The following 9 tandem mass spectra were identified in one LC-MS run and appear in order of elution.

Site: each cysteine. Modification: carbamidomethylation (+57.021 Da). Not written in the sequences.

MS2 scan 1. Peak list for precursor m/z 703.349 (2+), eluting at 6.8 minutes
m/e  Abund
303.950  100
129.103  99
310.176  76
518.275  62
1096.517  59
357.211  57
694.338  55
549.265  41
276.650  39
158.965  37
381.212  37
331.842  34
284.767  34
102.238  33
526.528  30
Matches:
  KLDQCKDHAYK [90%]
Modified residues: only the fixed ones
Cleavages seen: 4 of 10
Precursor neutral mass: 1404.683 Da
Order not shown by the fragments: K1-D3, Q4-D7, Y10-K11
Peak annotations: 129.103 -> y1-18 | 310.176 -> y2 | 357.211 -> b3 | 381.212 -> y3 | 518.275 -> y4 | 694.338 -> precursor-18^2 | 1096.517 -> b9

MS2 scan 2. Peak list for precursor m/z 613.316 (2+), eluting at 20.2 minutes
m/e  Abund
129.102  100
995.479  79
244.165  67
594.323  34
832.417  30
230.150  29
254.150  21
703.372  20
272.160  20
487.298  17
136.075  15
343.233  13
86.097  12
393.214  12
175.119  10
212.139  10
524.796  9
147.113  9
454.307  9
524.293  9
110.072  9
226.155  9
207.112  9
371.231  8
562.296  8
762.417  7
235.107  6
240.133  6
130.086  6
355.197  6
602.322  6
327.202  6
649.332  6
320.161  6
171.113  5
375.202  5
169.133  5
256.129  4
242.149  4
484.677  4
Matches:
  YATQLMNEKK [90%]
Modified residues: none
Cleavages seen: 4 of 9
Precursor neutral mass: 1224.617 Da
Order not shown by the fragments: Y1-A2, T3-Q4, M6-K9
Peak annotations: 86.097 -> imm L/I | 129.102 -> y1-18 | 130.086 -> y1-17 | 136.075 -> imm Y | 147.113 -> y1 | 207.112 -> a2 | 235.107 -> b2 | 649.332 -> y5 | 762.417 -> y6
Probable co-eluting peptide: TKYETDAIQR, charge 2, m/z 612.81; its peaks: 175.119 -> y1 | 230.150 -> b2 | 393.214 -> b3 | 487.298 -> y4 | 602.322 -> y5 | 703.372 -> y6 | 832.417 -> y7 | 995.479 -> y8

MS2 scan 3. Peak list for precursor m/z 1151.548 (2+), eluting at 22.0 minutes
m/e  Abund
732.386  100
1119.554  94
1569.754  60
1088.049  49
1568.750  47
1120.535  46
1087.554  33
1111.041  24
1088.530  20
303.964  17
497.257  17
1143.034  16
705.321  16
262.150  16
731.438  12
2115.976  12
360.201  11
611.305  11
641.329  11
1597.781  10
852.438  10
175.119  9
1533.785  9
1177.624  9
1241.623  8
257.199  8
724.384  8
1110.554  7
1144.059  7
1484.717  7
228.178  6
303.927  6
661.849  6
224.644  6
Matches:
  KKM[+15.9949]EGDLNEM[+15.9949]EIQLNHANR [99%]
Modified residues: oxidation on M3 and oxidation on M10
Cleavages seen: 10 of 18
Precursor neutral mass: 2301.081 Da
Order not shown by the fragments: M3-D6, N8-E9, M10-I12, A17-N18
Peak annotations: 175.119 -> y1 | 257.199 -> b2 | 360.201 -> y3 | 497.257 -> y4 | 611.305 -> y5 | 641.329 -> b6-64 | 705.321 -> b6 | 724.384 -> y6 | 852.438 -> y7 | 1119.554 -> precursor-64^2 | 1143.034 -> precursor-17^2 | 1241.623 -> y10 | 1484.717 -> y12 | 1533.785 -> y13-64 | 1597.781 -> y13

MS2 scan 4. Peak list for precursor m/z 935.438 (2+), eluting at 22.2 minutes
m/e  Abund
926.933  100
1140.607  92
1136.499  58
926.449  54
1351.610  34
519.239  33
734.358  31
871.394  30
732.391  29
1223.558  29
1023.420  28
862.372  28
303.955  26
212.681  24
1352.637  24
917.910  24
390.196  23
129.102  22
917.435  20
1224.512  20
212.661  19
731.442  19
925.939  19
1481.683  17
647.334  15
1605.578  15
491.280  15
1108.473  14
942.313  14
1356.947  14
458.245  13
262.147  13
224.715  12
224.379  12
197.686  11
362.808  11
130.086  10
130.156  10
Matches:
  ETARFECEISKENEK [99%]
Modified residues: only the fixed ones
Cleavages seen: 8 of 14
Precursor neutral mass: 1868.861 Da
Order not shown by the fragments: E1-R4, F5-E6, C7-E8, N13-E14
Peak annotations: 129.102 -> y1-18 | 130.086 -> y1-17 | 390.196 -> y3 | 458.245 -> b4 | 519.239 -> y4 | 647.334 -> y5 | 734.358 -> b6 | 862.372 -> b14^2 | 926.449 -> precursor-18^2 | 926.933 -> precursor-17^2 | 1023.420 -> b8 | 1136.499 -> b9 | 1223.558 -> b10 | 1351.610 -> b11

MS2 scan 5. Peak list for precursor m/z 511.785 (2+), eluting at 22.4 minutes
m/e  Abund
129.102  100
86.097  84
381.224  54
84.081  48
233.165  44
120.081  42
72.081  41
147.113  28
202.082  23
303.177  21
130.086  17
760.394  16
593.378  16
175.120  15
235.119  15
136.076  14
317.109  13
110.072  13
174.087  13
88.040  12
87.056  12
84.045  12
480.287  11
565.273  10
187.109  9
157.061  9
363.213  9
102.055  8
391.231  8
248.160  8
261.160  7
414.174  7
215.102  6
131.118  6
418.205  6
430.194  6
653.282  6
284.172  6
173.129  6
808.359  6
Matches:
  NSDIIVPHK [99%]
Modified residues: none
Cleavages seen: 6 of 8
Precursor neutral mass: 1021.555 Da
Order not shown by the fragments: N1-S2, I5-V6
Peak annotations: 72.081 -> imm V | 84.081 -> imm K-17 | 86.097 -> imm L/I | 87.056 -> a1 | 88.040 -> imm D | 110.072 -> imm H | 129.102 -> y1-18 | 130.086 -> y1-17 | 147.113 -> y1 | 174.087 -> a2 | 202.082 -> b2 | 235.119 -> int. PH | 284.172 -> y2 | 317.109 -> b3 | 363.213 -> y3-18 | 381.224 -> y3 | 430.194 -> b4 | 593.378 -> y5

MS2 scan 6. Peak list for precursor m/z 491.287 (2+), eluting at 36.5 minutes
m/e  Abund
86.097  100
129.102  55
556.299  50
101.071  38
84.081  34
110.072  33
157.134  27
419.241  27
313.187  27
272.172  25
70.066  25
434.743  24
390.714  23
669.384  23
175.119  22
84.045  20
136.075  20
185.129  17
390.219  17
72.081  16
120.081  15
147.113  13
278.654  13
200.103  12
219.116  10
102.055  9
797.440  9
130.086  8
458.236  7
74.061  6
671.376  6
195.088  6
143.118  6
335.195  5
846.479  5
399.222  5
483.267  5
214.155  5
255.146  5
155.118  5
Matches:
  LAQIHFPR [99%]
Modified residues: none
Cleavages seen: 7 of 7
Precursor neutral mass: 980.559 Da
Order not shown by the fragments: none
Peak annotations: 70.066 -> imm P | 84.045 -> imm Q-17 | 86.097 -> imm L/I | 101.071 -> imm Q | 110.072 -> imm H | 120.081 -> imm F | 157.134 -> a2 | 175.119 -> y1 | 185.129 -> b2 | 200.103 -> int. AQ | 255.146 -> y2-17 | 272.172 -> y2 | 278.654 -> y4^2 | 313.187 -> b3 | 335.195 -> y5^2 | 390.714 -> y6-17^2 | 399.222 -> y6^2 | 419.241 -> y3 | 434.743 -> y7^2 | 556.299 -> y4 | 669.384 -> y5 | 797.440 -> y6

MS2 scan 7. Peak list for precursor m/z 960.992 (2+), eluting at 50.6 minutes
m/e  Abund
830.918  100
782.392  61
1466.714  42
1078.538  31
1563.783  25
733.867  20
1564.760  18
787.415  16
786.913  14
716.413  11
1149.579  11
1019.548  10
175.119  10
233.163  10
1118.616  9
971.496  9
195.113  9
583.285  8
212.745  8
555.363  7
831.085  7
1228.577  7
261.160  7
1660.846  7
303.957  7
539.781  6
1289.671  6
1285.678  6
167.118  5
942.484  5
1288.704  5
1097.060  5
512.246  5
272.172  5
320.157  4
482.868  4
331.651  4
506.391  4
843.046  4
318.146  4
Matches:
  FLPPPGYAPCHEAVLPR [99%]
Modified residues: only the fixed ones
Cleavages seen: 8 of 16
Precursor neutral mass: 1919.969 Da
Order not shown by the fragments: F1-L2, P5-Y7, P9-E12, A13-L15
Peak annotations: 167.118 -> int. PP-28 | 175.119 -> y1 | 195.113 -> int. PP | 233.163 -> a2 | 261.160 -> b2 | 272.172 -> y2 | 318.146 -> int. PGY | 539.781 -> y9^2 | 555.363 -> y5 | 583.285 -> int. PPPGYA | 733.867 -> y13^2 | 782.392 -> y14^2 | 830.918 -> y15^2 | 1078.538 -> y9 | 1149.579 -> y10 | 1466.714 -> y13 | 1563.783 -> y14 | 1660.846 -> y15

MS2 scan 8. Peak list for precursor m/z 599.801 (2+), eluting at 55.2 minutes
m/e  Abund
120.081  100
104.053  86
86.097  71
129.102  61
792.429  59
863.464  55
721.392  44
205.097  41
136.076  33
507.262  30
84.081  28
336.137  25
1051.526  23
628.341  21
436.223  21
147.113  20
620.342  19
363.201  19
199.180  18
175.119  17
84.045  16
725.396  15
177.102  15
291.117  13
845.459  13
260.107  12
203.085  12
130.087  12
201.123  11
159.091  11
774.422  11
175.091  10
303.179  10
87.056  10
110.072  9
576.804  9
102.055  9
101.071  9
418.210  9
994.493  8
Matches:
  FGMAATLAGTMK [99%]
Modified residues: none
Cleavages seen: 9 of 11
Precursor neutral mass: 1197.587 Da
Order not shown by the fragments: G9-M11
Peak annotations: 84.081 -> imm K-17 | 86.097 -> imm L/I | 104.053 -> imm M | 120.081 -> imm F | 129.102 -> y1-18 | 130.087 -> y1-17 | 147.113 -> y1 | 175.091 -> int. MA-28 | 177.102 -> a2 | 203.085 -> int. MA | 205.097 -> b2 | 260.107 -> int. GMA | 336.137 -> b3 | 418.210 -> y4-18 | 436.223 -> y4 | 507.262 -> y5 | 620.342 -> y6 | 721.392 -> y7 | 774.422 -> y8-18 | 792.429 -> y8 | 845.459 -> y9-18 | 863.464 -> y9 | 1051.526 -> y11

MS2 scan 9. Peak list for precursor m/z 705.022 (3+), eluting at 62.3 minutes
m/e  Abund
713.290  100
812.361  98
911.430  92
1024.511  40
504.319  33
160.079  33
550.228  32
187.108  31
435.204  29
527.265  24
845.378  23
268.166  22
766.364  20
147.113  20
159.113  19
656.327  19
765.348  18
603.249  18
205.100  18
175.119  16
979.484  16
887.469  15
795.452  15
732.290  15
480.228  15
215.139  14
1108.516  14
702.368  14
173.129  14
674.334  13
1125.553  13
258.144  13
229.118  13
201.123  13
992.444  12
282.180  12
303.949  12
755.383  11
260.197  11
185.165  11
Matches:
  VSVESTAVNTTLVVYDCQK [99%]
Modified residues: only the fixed ones
Cleavages seen: 10 of 18
Precursor neutral mass: 2112.044 Da
Order not shown by the fragments: V1-S2, V3-A7, V8-T10, C17-Q18
Peak annotations: 147.113 -> y1 | 159.113 -> a2 | 187.108 -> b2 | 201.123 -> int. VE-28 | 215.139 -> int. TL | 229.118 -> int. VE | 258.144 -> y2-17 | 268.166 -> b3-18 | 435.204 -> y3 | 550.228 -> y4 | 656.327 -> b7-18 | 674.334 -> b7 | 713.290 -> y5 | 812.361 -> y6 | 911.430 -> y7 | 1024.511 -> y8 | 1125.553 -> y9

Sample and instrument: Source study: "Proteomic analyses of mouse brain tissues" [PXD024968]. The analysed material came from Mus musculus. Digestion protease: trypsin. Precursors were fragmented using HCD; instrument: Q Exactive HF.